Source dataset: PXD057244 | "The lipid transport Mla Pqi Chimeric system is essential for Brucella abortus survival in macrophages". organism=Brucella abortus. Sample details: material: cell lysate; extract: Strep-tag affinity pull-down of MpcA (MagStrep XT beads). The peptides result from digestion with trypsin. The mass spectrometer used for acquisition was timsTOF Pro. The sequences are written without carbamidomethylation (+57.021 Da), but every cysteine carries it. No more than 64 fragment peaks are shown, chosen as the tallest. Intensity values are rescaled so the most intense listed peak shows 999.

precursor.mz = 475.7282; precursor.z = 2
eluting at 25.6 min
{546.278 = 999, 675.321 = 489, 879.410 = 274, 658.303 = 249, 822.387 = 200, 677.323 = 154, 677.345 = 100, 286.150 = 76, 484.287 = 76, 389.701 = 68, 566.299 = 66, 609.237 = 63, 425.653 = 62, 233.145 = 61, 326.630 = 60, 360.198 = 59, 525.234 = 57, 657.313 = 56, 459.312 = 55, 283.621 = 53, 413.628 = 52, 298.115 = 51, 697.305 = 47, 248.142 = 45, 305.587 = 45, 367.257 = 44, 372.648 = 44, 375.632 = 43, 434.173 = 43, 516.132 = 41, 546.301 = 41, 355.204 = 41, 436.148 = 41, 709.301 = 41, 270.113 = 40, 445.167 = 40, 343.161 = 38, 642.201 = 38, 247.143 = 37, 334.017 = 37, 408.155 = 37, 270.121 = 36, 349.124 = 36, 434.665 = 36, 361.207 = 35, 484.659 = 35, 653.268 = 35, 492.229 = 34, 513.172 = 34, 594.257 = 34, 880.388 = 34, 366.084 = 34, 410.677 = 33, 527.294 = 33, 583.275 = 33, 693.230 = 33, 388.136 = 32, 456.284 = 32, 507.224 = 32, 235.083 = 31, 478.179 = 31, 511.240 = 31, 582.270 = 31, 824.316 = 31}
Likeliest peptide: AGFEWQGR
Reliability: 99%
Next best: none in contention
Modified residues: none; Precursor mass error: +1.3 ppm; Matched intensity: 43%; Cleavages seen: 5 of 7; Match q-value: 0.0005; From protein: Lipoprotein, hypothetical (BruAb1_0050, Q57FW6); Location: 135-142
What each peak is:
{546.278 = 999 = y4, 675.321 = 489 = y5, 879.410 = 274 = y7, 658.303 = 249 = ?, 822.387 = 200 = y6, 677.323 = 154 = ?, 677.345 = 100 = ?, 286.150 = 76 = ?, 484.287 = 76 = ?, 389.701 = 68 = ?, 566.299 = 66 = ?, 609.237 = 63 = ?, 425.653 = 62 = ?, 233.145 = 61 = ?, 326.630 = 60 = ?, 360.198 = 59 = y3, 525.234 = 57 = ?, 657.313 = 56 = y5-H2O, 459.312 = 55 = ?, 283.621 = 53 = ?, 413.628 = 52 = ?, 298.115 = 51 = ?, 697.305 = 47 = ?, 248.142 = 45 = a3, 305.587 = 45 = ?, 367.257 = 44 = ?, 372.648 = 44 = ?, 375.632 = 43 = ?, 434.173 = 43 = ?, 516.132 = 41 = ?, 546.301 = 41 = ?, 355.204 = 41 = ?, 436.148 = 41 = ?, 709.301 = 41 = ?, 270.113 = 40 = ?, 445.167 = 40 = ?, 343.161 = 38 = ?, 642.201 = 38 = ?, 247.143 = 37 = ?, 334.017 = 37 = ?, 408.155 = 37 = ?, 270.121 = 36 = ?, 349.124 = 36 = ?, 434.665 = 36 = ?, 361.207 = 35 = ?, 484.659 = 35 = ?, 653.268 = 35 = ?, 492.229 = 34 = ?, 513.172 = 34 = ?, 594.257 = 34 = ?, 880.388 = 34 = ?, 366.084 = 34 = ?, 410.677 = 33 = ?, 527.294 = 33 = ?, 583.275 = 33 = ?, 693.230 = 33 = ?, 388.136 = 32 = ?, 456.284 = 32 = ?, 507.224 = 32 = ?, 235.083 = 31 = ?, 478.179 = 31 = ?, 511.240 = 31 = ?, 582.270 = 31 = ?, 824.316 = 31 = ?}